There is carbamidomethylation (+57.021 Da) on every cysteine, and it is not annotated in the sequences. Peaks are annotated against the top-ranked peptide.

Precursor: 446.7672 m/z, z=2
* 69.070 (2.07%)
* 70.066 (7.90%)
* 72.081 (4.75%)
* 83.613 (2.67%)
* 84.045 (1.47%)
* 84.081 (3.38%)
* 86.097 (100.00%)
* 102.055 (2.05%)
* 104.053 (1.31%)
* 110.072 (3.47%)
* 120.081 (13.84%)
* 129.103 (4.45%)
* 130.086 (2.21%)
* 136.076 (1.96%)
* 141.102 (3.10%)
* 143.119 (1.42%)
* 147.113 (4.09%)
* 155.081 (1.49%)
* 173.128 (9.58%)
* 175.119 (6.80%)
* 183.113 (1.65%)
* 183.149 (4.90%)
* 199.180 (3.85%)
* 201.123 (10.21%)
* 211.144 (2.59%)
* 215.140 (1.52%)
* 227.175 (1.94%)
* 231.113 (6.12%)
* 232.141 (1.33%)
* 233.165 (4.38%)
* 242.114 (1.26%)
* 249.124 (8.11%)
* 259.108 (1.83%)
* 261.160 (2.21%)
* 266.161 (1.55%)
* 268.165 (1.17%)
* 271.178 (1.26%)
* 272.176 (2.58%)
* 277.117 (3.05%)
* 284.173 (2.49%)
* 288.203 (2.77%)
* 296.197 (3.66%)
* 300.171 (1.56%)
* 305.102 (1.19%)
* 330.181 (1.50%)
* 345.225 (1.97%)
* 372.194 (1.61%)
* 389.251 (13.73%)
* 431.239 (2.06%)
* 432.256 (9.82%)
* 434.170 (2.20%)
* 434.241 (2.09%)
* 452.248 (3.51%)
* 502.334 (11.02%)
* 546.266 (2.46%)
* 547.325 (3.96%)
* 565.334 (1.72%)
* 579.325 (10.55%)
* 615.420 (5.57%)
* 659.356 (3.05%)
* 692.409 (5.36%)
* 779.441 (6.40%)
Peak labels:
y1: 175.12
y2: 232.14
y3: 345.23
y4: 432.26
y5: 579.33
y6: 692.41
y7: 779.44
b2: 201.12
b2-H2O: 183.11
b3-H2O: 296.20
a2: 173.13
int(LF-CO): 233.17
int(LF): 261.16
immonium L/I: 86.10
immonium F: 120.08
Possible peptides: {"ISLFSLGR": "99%"}
Theoretical neutral mass: 891.5178 Da | Mass error: +2.3 ppm | Intensity explained: 55% | Bonds covered: 7 of 7 | Organism: Psylliodes chrysocephalus | Neutral mass: 891.520 Da | Specificity: one end was not made by the enzyme | Order not shown by the fragments: none

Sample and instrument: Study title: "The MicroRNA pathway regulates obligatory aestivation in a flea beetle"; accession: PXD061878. The biological source of the sample is Psylliodes chrysocephalus. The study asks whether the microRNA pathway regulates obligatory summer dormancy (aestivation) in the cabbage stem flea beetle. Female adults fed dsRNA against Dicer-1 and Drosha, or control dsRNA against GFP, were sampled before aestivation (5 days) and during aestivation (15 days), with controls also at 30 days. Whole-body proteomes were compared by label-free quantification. Digestion: trypsin. MS/MS on Q Exactive, fragmentation by HCD.